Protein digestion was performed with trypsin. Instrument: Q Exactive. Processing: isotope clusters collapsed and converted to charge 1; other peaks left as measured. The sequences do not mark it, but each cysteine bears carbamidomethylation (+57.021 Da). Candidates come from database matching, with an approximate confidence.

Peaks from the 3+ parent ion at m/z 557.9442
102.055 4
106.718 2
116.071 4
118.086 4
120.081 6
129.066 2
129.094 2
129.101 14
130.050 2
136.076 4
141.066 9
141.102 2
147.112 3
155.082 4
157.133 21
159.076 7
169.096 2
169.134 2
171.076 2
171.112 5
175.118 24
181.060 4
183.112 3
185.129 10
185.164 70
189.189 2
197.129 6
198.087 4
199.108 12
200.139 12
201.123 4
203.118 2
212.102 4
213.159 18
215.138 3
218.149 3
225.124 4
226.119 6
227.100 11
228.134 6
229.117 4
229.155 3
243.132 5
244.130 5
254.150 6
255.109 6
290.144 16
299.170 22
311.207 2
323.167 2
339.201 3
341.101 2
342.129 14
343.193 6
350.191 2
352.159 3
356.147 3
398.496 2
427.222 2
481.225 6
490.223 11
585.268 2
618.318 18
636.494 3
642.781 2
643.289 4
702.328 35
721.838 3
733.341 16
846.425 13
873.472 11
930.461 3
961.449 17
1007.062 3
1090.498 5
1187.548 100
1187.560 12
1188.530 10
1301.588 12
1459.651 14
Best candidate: VLGTNPEDIDKAEDR
How sure: firm, 99%
Alternatives: none found
Theoretical neutral mass: 1670.8111 Da; Precursor error: -0.2 ppm; Share of listed intensity explained: 61%; Bond coverage: 11 of 14; Order not fixed by the main ion series: V1-L2, G3-T4, A12-E13
Labelled peaks: immonium E 102.055; internal GT-H2O 141.066; internal GT 159.076; internal LG 171.112; y1 175.118; a2 185.164; internal PE-CO 199.108; internal KA 200.139; internal DI-CO 201.123; internal NP 212.102; b2 213.159; internal PE 227.100; internal DI 229.117; y2 290.144; internal PED 342.129; y8++ 481.225; y4 490.223; y10-H2O++ 585.268; y5 618.318; y11-NH3++ 642.781; y11-NH3++ iso1 643.289; y6 733.341; y7 846.425; y8 961.449; y9 1090.498; y10 1187.548; y11 1301.588; y13 1459.651